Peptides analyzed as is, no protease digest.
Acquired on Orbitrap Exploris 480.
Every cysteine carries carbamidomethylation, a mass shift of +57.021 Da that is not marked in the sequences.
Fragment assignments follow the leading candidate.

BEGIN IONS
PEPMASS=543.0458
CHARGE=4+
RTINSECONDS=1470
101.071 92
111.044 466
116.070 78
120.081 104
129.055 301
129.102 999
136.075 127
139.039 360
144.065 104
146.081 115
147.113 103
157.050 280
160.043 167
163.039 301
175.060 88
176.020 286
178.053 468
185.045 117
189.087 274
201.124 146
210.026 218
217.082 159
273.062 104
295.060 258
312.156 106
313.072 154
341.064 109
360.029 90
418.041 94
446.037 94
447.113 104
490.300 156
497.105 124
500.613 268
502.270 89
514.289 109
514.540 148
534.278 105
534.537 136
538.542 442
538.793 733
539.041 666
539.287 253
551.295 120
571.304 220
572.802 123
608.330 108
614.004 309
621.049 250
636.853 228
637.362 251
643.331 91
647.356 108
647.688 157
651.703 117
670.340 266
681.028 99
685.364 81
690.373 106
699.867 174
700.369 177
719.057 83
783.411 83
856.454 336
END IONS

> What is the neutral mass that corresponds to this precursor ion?
Take the m/z, subtract 1.00728, multiply what remains by 4, and you get 2168.154 Da.

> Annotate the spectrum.
* 147.113 = y1 +K
* 490.300 = y4 +SKQ
* 637.362 = y5 +F
* 572.802 = y9^2+
* 636.853 = y10^2+ +K
* 500.613 = y12^3+ +VQ
* 856.454 = y14^2+ +PD
* 571.304 = y14^3+
* 614.004 = y15^3+ +K
* 651.703 = y16^3+ +I
* 514.289 = y17^4+ +T
* 217.082 = b2 +DT
* 670.340 = b6
* 685.364 = b12^2+
* 129.102 = y1-18
* 783.411 = y6-17
* 312.156 = b3-18
* 189.087 = a2
* 538.542 = precursor-18^4+
* 538.793 = precursor-17^4+
* 101.071 = immonium Q
* 120.081 = immonium F
* 136.075 = immonium Y
* 514.540 = y17^4+ 13C
* 539.041 = precursor-17^4+ 13C
* 539.287 = precursor-17^4+ 13C2

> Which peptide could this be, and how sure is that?
DTIKPDVQKSKEYFSKQK, firm, 99%